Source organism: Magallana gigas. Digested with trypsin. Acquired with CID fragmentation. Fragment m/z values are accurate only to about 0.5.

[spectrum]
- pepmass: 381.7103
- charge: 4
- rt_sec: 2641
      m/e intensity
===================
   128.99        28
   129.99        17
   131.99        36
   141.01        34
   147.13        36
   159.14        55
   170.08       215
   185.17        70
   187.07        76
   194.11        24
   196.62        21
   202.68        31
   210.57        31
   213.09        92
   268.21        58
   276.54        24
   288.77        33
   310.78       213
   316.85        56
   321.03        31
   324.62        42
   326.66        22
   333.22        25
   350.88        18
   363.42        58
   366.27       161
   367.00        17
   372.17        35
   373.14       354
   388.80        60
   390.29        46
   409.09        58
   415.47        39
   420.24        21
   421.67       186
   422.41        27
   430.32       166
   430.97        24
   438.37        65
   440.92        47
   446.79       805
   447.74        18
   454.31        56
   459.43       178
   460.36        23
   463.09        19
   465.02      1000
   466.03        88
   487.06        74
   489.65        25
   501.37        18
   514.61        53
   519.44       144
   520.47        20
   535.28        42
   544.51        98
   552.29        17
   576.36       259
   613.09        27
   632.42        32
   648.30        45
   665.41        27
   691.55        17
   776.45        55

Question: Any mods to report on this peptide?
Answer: None.

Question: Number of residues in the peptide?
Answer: 12 residues.

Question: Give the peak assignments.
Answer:
mz,ion
147.13,y1 +K
519.44,y4 +DKE
632.42,y5 +I
366.27,y6++ +V
430.32,y7++ +Q
544.51,y9++ +DL
552.29,b4
665.41,b5 +L
421.67,y7-H2O++ or y7-NH3++
446.79,b7++ or y11+++
520.47,y4 13C

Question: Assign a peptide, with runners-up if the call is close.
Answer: {"WIHDLQVIDKEK": "firm, 99%"}

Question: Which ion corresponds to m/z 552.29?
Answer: The peak at m/z 552.29 is b4: the first 4 residues (WIHD), charge 1+.

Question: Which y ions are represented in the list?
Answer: y1, y4, y5, y6, y7 and y9.

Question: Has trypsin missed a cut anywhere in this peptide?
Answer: The peptide has 1, after K10.